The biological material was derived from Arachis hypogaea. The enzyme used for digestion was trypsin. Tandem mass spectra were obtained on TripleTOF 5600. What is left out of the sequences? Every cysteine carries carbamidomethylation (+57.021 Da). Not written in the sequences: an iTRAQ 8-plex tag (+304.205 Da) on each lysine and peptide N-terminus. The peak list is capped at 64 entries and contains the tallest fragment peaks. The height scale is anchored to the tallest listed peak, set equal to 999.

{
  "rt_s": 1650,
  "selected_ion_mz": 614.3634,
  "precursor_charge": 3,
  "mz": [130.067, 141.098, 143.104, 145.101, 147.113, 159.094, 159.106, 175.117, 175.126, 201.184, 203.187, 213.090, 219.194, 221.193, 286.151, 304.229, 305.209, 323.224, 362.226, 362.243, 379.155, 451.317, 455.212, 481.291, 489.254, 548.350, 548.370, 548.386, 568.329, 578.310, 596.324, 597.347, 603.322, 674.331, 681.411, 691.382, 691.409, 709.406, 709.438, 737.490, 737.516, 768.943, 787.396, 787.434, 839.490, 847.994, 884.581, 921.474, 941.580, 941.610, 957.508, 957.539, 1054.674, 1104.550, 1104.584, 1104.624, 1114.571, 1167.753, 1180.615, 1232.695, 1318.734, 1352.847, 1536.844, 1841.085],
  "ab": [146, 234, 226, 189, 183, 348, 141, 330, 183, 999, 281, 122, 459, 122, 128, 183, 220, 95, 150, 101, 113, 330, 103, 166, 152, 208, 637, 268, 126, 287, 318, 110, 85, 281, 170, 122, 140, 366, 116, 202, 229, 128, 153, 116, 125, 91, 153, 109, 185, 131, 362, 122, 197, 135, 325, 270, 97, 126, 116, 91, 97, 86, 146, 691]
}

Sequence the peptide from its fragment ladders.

Neutral precursor mass: 1840.068 Da, from m/z 614.3634 at charge 3+.

y series, read from the C-terminus, beginning at water plus a proton (19.018):
y1 175.117: +156.099 = R
y3 489.254: +314.137 = possibly Q + W
y5 674.331: +185.077 = possibly A + N, or G + Q
y6 787.434: +113.103 = L/I
y8 957.539: +170.105 = possibly A + V, or G + L/I
Mass difference, last y ion to MH+: 883.54 = possibly K(+304.21) + M(+15.99), after taking off the terminal +304.21

Beginning at a proton (1.007), read the b ions from the N-terminus:
b1 737.516: +736.509 = K(+304.21) with the terminal +304.21
b2 884.581: +147.065 = F
b3 941.610: +57.029 = G
b? 1352.847: +411.237 = a gap that this step does not resolve
Interval from the last b ion to the full peptide (MH+ less H2O): 470.22 = a gap that this step does not resolve

Across the two ladders, b 941.610 to the complement of y 787.434: 113.04 = L/I

Reading, N- to C-terminus: KFGLL(185.077 Da)(314.137 Da)R (unresolved stretches are given as masses). Mass does not tell L from I, so L stands for either.

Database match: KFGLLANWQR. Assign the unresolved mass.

185.077 = AN (calculated 185.080)
314.137 = WQ (calculated 314.138)
Its calculated mass is 1840.093 Da, and the precursor gives 1840.068.

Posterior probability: 0.99
Fragment annotation: 159.094 (immonium W), 175.117 (y1), 286.151 (y2-NH3), 305.209 (intact tag), 489.254 (y3), 674.331 (y5), 737.516 (b1), 787.434 (y6), 884.581 (b2), 941.610 (b3), 957.539 (y8), 1054.674 (b4), 1104.584 (y9), 1167.753 (b5), 1352.847 (b7), 1841.085 (precursor)